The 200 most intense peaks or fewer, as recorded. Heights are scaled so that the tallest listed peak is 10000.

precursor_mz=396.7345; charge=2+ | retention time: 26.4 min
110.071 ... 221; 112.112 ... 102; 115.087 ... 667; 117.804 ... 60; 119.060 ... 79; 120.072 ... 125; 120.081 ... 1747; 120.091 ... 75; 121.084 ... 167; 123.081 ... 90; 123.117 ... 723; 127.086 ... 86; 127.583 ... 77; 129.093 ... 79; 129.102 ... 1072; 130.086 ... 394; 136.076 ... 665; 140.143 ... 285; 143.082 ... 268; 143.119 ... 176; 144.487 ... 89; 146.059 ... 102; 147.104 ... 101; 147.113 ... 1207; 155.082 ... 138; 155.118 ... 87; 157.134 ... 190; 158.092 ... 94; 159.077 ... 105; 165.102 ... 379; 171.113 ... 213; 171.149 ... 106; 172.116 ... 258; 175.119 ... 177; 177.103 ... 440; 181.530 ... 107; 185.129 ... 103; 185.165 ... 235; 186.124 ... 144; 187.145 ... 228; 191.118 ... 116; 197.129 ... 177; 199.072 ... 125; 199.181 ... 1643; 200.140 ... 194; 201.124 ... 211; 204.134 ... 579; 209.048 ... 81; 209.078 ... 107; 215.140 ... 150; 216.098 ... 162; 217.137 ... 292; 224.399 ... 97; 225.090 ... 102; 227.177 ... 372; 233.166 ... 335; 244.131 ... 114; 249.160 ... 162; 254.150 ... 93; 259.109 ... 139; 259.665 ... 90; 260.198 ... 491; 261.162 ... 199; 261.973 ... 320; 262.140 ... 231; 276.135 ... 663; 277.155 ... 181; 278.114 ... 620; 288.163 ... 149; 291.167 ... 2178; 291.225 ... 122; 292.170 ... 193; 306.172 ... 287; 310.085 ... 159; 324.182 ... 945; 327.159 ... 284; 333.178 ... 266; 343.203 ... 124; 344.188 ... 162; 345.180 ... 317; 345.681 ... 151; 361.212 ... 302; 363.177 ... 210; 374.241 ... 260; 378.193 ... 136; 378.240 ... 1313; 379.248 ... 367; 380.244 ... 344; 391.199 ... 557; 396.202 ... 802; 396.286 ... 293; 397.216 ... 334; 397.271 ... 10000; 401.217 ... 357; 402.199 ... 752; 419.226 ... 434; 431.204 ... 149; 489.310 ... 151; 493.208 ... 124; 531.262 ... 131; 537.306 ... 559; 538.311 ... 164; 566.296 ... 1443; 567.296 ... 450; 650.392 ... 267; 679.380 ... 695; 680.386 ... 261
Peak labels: [(147.11, "y1"), (204.13, "y2"), (291.17, "y3"), (419.23, "y4"), (566.30, "y5"), (679.38, "y6"), (227.18, "b2"), (374.24, "b3"), (129.10, "y1-H2O"), (130.09, "y1-NH3"), (186.12, "y2-H2O"), (401.22, "y4-H2O"), (402.20, "y4-NH3"), (199.18, "a2"), (120.08, "immonium F"), (121.08, "immonium F iso1"), (292.17, "y3 iso1"), (567.30, "y5 iso1"), (680.39, "y6 iso1")]
Putative IDs:
1. ILFQSGK (98%)
Formula: C37H61N9O10
Calculated mass: 791.4541 Da
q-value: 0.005
From protein: Nuclear pore membrane glycoprotein 210 (Gp210, A1Z6H7)
Protein's organism: Drosophila melanogaster
Observed mass: 791.454 Da

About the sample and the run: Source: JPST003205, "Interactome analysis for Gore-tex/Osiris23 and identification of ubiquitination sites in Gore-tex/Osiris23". The sample comes from Drosophila melanogaster. The study asks how the ER protein Gore-tex/Osiris23 (Gox) drives nanopore formation in Drosophila olfactory hair cuticle through ER-phagy and endocytosis. Affinity purification mass spectrometry of tagged Gox expressed in S2 cells was used to find interacting proteins, and a PTM analysis mapped Gox ubiquitination sites. Sample conditions: strain: Schneider 2 (S2) cells; material: cultured cells; medium: Sf-900II serum-free medium. Cleavage enzyme: trypsin.